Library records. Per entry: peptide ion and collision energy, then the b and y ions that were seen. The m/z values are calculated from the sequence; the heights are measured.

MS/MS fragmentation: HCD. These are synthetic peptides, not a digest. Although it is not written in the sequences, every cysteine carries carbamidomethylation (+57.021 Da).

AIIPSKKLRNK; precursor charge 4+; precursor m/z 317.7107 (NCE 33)
(147.1128,6) <y1>
(185.1284,6) <b2>
(261.1557,6) <y2>
(324.2101,17) <y8(3+)>
(329.7216,9) <y5(2+)>
(393.7690,14) <y6(2+)>
(417.2568,11) <y3>
(437.2851,47) <y7(2+)>
(485.8115,51) <y8(2+)>
(530.3409,70) <y4>
(658.4359,100) <y5>
(786.5308,33) <y6>
(873.5629,60) <y7>

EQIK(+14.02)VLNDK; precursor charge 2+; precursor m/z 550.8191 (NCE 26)
(147.1128,71) <y1>
(258.1085,31) <b2>
(262.1397,44) <y2>
(371.1925,11) <b3>
(376.1827,32) <y3>
(422.2686,4) <y7(2+)>
(486.2979,56) <y8(2+)>
(489.2667,17) <y4>
(588.3351,24) <y5>
(612.3715,20) <b5>
(725.4556,31) <b6>
(730.4457,34) <y6>
(839.4985,34) <b7>
(843.5298,46) <y7>
(954.5255,100) <b8>
(971.5884,3) <y8>

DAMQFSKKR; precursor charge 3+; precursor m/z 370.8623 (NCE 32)
(175.1190,69) <y1>
(187.0713,17) <b2>
(259.6741,11) <y4(2+)>
(303.2139,28) <y2>
(333.2083,14) <y5(2+)>
(397.2376,11) <y6(2+)>
(431.3089,16) <y3>
(462.7578,25) <y7(2+)>
(498.2764,4) <y8(2+)>
(518.3409,58) <y4>
(665.4093,100) <y5>
(793.4679,30) <y6>

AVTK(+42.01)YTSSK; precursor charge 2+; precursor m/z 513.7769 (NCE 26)
(147.1128,7) <y1>
(171.1128,32) <b2>
(234.1448,4) <y2>
(272.1605,12) <b3>
(321.1768,8) <y3>
(378.2003,1) <y6(2+)>
(422.2245,11) <y4>
(428.7242,66) <y7(2+)>
(442.2660,1) <b4>
(478.2584,8) <y8(2+)>
(585.2878,29) <y5>
(706.3770,1) <b6>
(755.3934,20) <y6>
(856.4411,100) <y7>

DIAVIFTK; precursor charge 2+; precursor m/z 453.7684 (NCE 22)
(229.1183,31) <b2>
(248.1605,3) <y2>
(300.1554,11) <b3>
(395.2289,5) <y3>
(399.2238,3) <b4>
(508.3130,13) <y4>
(607.3813,17) <y5>
(678.4185,100) <y6>

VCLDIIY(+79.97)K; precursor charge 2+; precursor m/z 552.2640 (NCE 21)
(147.1128,3) <y1>
(260.1064,72) <b2>
(373.1904,15) <b3>
(390.1425,9) <y2>
(488.2173,9) <b4>
(502.7298,38) <y7(2+)>
(503.2265,23) <y3>
(601.3014,6) <b5>
(616.3106,11) <y4>
(714.3855,3) <b6>
(731.3375,40) <y5>
(844.4216,100) <y6>
(957.4152,2) <b7>
(1004.4523,15) <y7>